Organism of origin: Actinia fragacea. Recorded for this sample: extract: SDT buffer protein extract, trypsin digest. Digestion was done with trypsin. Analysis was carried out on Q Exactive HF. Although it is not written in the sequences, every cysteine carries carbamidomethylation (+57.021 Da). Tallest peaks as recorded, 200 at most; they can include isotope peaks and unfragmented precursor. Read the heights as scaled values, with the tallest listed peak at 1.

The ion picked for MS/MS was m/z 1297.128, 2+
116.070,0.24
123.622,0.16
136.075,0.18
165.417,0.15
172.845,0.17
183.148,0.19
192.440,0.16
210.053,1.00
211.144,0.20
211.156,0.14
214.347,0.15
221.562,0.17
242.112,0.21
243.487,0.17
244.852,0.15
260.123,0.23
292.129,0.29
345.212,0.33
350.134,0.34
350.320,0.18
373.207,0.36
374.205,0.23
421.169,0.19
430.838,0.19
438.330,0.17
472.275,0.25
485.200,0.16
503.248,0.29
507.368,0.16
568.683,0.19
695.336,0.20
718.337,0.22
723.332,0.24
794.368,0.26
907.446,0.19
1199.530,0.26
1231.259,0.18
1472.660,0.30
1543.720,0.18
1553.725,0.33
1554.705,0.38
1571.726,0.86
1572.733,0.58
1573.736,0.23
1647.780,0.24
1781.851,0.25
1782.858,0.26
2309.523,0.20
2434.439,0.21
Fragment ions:
116.070 y(1) +P
260.123 b(3) +TTG
373.207 b(4) +I
472.275 b(5) +V
718.337 b(7) +MD
1472.660 b(15)
1571.726 b(16) +V
1781.851 b(18) +PI
211.144 y(2)-H2O
794.368 y(7)-H2O
907.446 y(8)-H2O
242.112 b(3)-H2O
1553.725 b(16)-H2O
345.212 a(4)
292.129 internal-GYA
350.134 internal-YEG
374.205 internal-PIY
421.169 internal-EGYA
503.248 internal-PIYE
723.332 internal-PIYEGY
136.075 imm Y
1572.733 b(16) iso1
1573.736 b(16) iso2
1782.858 b(18) iso1
Best hit: TTGIVMDSGDGVTHTVPIYEGYALP 0.90
PTMs: none
Formula: C115H177N27O39S
Cleavages seen: 8 of 24
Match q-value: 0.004
Neutral mass: 2592.241 Da
Cleavage: one end was not made by the enzyme
Residues whose order the peaks leave open: T1-G3, M6-D7, S8-T15, P17-I18, Y19-L24